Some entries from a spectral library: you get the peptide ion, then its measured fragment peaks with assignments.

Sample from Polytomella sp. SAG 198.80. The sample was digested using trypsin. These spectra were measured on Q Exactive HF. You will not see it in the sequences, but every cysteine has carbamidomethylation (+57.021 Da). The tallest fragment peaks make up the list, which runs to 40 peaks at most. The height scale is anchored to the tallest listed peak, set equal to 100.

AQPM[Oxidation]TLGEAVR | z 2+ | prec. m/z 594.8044
- 120.081; 4
- 129.102; 8
- 143.118; 5
- 147.113; 4
- 171.113; 6
- 175.119; 4 = y1
- 242.150; 10
- 313.187; 6
- 463.260; 7 = y9-64^2+
- 486.252; 6 = y9-18^2+
- 495.257; 17 = y9^2+
- 531.288; 19 = y5
- 576.285; 4
- 578.289; 5
- 590.312; 5
- 636.319; 5
- 644.370; 18 = y6
- 646.314; 8
- 659.394; 4
- 684.319; 5
- 705.340; 6
- 716.370; 40
- 728.382; 8 = y7-17
- 735.384; 11
- 745.416; 45 = y7
- 776.378; 41
- 780.371; 14
- 803.395; 4
- 828.456; 29 = y8-64
- 858.469; 4
- 875.449; 22
- 892.445; 13 = y8
- 925.509; 100 = y9-64
- 941.481; 18
- 946.474; 12
- 960.497; 36
- 973.498; 8
- 989.507; 23 = y9
- 1006.483; 12
- 1017.525; 22
P(correct): 99%